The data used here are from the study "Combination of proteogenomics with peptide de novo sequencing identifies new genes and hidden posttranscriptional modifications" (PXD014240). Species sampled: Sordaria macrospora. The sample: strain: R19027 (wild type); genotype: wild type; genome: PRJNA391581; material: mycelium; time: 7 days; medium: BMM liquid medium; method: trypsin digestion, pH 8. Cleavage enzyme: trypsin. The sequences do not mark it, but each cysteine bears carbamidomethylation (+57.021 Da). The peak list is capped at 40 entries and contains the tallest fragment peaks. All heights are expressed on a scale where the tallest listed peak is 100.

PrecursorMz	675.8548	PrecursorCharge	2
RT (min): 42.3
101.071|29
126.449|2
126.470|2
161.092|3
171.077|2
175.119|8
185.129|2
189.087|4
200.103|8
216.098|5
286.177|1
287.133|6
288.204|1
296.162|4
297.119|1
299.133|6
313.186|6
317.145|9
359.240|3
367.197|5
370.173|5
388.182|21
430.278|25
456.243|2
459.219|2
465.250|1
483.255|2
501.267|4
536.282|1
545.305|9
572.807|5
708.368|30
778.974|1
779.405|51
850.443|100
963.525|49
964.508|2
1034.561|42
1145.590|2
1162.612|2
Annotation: 175.119 is y(1), 288.204 is y(2), 359.240 is y(3), 430.278 is y(4), 545.305 is y(5), 708.368 is y(6), 779.405 is y(7), 850.443 is y(8), 963.525 is y(9), 1034.561 is y(10), 1162.612 is y(11), 189.087 is b(2), 317.145 is b(3), 388.182 is b(4), 501.267 is b(5), 1145.590 is y(11)-NH3, 572.807 is y(11)-H2O++, 171.077 is b(2)-H2O, 299.133 is b(3)-H2O, 370.173 is b(4)-H2O, 483.255 is b(5)-H2O, 161.092 is a(2), 185.129 is internal-AL, 200.103 is internal-QA, 216.098 is internal-SQ, 287.133 is internal-SQA, 313.186 is internal-QAL, 101.071 is Q immonium
Interpretation: TSQALAAYDAAIR
ID confidence: very high, 99%
Molecular formula: C58H95N17O20
Calculated monoisotopic mass: 1349.6939 Da
Intensity explained: 95%
Backbone bonds with an ion: 11 of 12
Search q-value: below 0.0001
Protein match: PH domain-containing protein (SMACR_01261, A0A8S8ZXG5)
Residues: 631-643
Precursor neutral mass: 1349.695 Da